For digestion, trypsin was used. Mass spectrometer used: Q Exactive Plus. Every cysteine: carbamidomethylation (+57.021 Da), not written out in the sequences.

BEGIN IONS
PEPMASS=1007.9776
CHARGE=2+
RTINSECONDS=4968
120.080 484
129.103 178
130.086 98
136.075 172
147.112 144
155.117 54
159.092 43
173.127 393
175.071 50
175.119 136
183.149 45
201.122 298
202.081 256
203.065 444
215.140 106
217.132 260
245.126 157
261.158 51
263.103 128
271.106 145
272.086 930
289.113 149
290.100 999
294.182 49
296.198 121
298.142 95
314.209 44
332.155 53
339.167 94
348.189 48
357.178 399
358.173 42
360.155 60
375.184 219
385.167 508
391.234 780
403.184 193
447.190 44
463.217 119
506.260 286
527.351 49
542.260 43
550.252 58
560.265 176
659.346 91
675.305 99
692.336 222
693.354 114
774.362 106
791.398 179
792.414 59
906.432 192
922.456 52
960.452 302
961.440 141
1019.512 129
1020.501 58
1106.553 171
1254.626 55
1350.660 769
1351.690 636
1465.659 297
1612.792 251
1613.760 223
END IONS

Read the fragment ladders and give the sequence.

Taking the precursor at m/z 1007.9776 with its charge of 2+, we get a neutral mass of 2013.941 Da.

y series, read from the C-terminus, starting from water plus a proton (19.018):
y1 147.112: +128.094 = K
y2 294.182: +147.070 = F
y3 391.234: +97.052 = P
y4 506.260: +115.026 = D
y5 692.336: +186.076 = W
y6 791.398: +99.062 = V
y7 906.432: +115.034 = D
y8 1019.512: +113.080 = L/I
y9 1106.553: +87.041 = S
y11 1350.660: +244.107 = possibly F + P, or L/I + M, or M(+15.99) + P (order not shown)
Between the last y ion and the whole peptide (MH+): 664.29 = an open gap

With a proton (1.007) as the starting point, the b ladder from the N-terminus reads:
b2 203.065: +202.058 = possibly A + M, or D + S (order not shown)
b3 290.100: +87.035 = S
b4 403.184: +113.084 = L/I
b5 550.252: +147.068 = F

Across the two ladders, b 550.252 to the complement of y 1350.660: 115.04 = D

Reading, N- to C-terminus: {202.058}SLFD{244.107}SLDVWDPFK (unresolved stretches are given as masses). L = Leu or Ile.

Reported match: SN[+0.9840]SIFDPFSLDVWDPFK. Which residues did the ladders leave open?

202.058 = SN[+0.9840] (calculated 202.059)
244.107 = PF (calculated 244.121)
Peptide mass: 2013.936 Da (calculated).

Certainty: 95%
Ions assigned:
imm F 120.080
y_1-H2O 129.103
y_1-NH3 130.086
y_1 147.112
imm W 159.092
internal SI-CO 173.127
a_2 175.071
internal SI 201.122
b_2 203.065
internal PF-CO 217.132
internal PF 245.126
internal IF 261.158
internal FD 263.103
b_3-H2O 272.086
b_3 290.100
y_2 294.182
internal SIF 348.189
internal FDP 360.155
a_4 375.184
b_4-H2O 385.167
y_3 391.234
b_4 403.184
internal DPFS 447.190
internal N[+0.9840]SIF 463.217
y_4 506.260
b_5 550.252
y_5-NH3 675.305
y_5 692.336
y_6 791.398
y_7 906.432
y_8 1019.512
y_9 1106.553
y_11 1350.660
y_13 1612.792